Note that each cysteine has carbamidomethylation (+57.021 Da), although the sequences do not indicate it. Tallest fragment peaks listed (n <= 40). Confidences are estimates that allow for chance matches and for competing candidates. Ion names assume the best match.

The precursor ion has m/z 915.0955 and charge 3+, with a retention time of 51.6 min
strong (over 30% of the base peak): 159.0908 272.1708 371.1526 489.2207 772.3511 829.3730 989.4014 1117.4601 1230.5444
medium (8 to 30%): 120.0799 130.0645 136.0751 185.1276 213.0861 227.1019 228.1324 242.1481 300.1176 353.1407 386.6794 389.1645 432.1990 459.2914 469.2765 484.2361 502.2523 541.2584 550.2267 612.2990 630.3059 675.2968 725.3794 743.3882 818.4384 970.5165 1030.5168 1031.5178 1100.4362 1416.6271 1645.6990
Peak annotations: 1117.46 (y9+), 829.37 (y7+), 989.40 (y8+), 159.09 (Imm-W), 272.17 (y2+), 489.22 (y4+), 772.35 (y6+), 1230.54 (y10+), 371.15 (b4-H2O+), 242.15 (int LQ), 1100.44 (y9-NH3+), 389.16 (b4+), 612.30 (b7-H2O+), 386.68 (y6++), 630.31 (b7+), 300.12 (b3-H2O+), 432.20 (y3+), 1416.63 (y11+), 675.30 (y5+), 228.13 (int QV), 213.09 (b2-H2O+), 1645.70 (y13+), 743.39 (b8+), 541.26 (b6-H2O+), 185.13 (int AI), 502.25 (b5+), 469.28 (int LQVQ), 970.52 (b10+), 725.38 (b8-H2O+), 484.24 (b5-H2O+)
Plausible peptides:
* ETSAIGALQVQNDWIQCGPWGCPR	high, 99%
Mods: only the fixed ones
Formula: C118H179N35O37S2
Error: +0.2 ppm
Explained intensity: 86%
Backbone bonds with an ion: 16 of 23
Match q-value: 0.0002
Residues the ladder does not order: E1-A4, G6-A7, Q9-V10, N12-D13, P23-R24

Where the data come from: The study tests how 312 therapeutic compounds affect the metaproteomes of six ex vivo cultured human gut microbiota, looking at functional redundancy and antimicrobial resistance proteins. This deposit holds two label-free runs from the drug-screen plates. The sample: organism: human gut metagenome; material: feces (ex vivo cultured gut microbiota). Digestion of the proteins employed trypsin. Setup: Orbitrap Exploris 480, HCD.